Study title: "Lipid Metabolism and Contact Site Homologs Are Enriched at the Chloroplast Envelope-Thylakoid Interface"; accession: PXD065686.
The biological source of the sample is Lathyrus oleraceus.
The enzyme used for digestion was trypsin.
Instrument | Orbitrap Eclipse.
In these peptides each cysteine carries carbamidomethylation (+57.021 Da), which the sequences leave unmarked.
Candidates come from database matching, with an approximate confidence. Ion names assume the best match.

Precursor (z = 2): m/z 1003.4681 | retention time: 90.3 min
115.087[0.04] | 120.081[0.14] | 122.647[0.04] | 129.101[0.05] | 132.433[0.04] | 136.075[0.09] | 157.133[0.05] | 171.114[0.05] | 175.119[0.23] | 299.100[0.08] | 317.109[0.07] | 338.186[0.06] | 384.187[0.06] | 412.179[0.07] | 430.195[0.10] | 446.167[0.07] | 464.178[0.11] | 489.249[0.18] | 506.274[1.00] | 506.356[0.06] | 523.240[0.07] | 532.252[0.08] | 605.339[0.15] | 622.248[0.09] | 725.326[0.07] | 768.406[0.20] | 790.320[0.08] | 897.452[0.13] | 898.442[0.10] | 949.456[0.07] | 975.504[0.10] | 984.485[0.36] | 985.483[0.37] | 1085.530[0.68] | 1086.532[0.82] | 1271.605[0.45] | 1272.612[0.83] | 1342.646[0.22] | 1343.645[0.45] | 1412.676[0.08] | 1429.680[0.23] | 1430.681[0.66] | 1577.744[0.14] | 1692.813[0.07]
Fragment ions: 120.081 immonium F | 136.075 immonium Y | 171.114 b2 | 175.119 y1 | 317.109 GGSD internal | 338.186 y2 | 412.179 b5-H2O | 430.195 b5 | 489.249 y4-NH3 | 506.274 y4 | 605.339 y5 | 768.406 y6 | 897.452 y7 | 984.485 y8 | 985.483 y8+i | 1085.530 y9 | 1086.532 y9+i | 1271.605 y10 | 1342.646 y11 | 1429.680 y12
Likeliest peptide: IGGSDFSAWTSEYVPAYR
Posterior probability: 0.99
Modified residues: none
Calculated mass: 2004.9218 Da
Error: -0.1 ppm
Backbone bonds with an ion: 13 of 17
Source protein: Uncharacterized protein (KIW84_015369, A0A9D5BQC6)
Location: 320-337
Protein's organism: Pisum sativum